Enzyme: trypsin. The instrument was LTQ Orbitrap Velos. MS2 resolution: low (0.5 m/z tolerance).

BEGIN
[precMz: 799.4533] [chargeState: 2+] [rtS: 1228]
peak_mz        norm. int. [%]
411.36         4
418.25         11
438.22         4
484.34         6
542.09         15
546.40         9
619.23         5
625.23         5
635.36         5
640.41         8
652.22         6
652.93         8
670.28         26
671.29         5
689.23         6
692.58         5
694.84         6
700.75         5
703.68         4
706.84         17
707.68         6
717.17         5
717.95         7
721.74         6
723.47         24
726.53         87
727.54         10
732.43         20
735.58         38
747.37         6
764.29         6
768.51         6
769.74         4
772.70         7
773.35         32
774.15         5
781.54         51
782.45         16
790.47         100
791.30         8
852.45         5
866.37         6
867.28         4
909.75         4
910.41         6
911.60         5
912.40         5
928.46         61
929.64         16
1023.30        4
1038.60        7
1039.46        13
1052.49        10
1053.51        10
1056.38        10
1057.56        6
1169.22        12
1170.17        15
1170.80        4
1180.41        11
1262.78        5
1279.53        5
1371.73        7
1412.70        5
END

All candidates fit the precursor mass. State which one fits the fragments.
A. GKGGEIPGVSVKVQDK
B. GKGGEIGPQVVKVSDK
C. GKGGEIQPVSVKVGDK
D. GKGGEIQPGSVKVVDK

C = GKGGEIQPVSVKVGDK. b and y ions matched in the spectrum: 6 for A, 8 for B, 16 for C and 11 for D.

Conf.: 99%
Identified fragments: precursor-H2O^2+ = 790.47, b15^2+ = 726.53, y9 = 928.46, b7 = 670.28, y7 = 732.43, y14^2+ = 706.84, y9 M+1 = 929.64, b6 = 542.09, y10-NH3 = 1039.46, y4 = 418.25, b12 = 1180.41, b11 = 1052.49, y10 = 1056.38, y5 = 546.40, y10-H2O = 1038.60, y10 M+1 = 1057.56, b7-H2O = 652.22, b9 = 866.37, y9-H2O = 910.41, b7 M+1 = 671.29, b13 = 1279.53, y14 = 1412.70, b13-NH3 = 1262.78, b9 M+1 = 867.28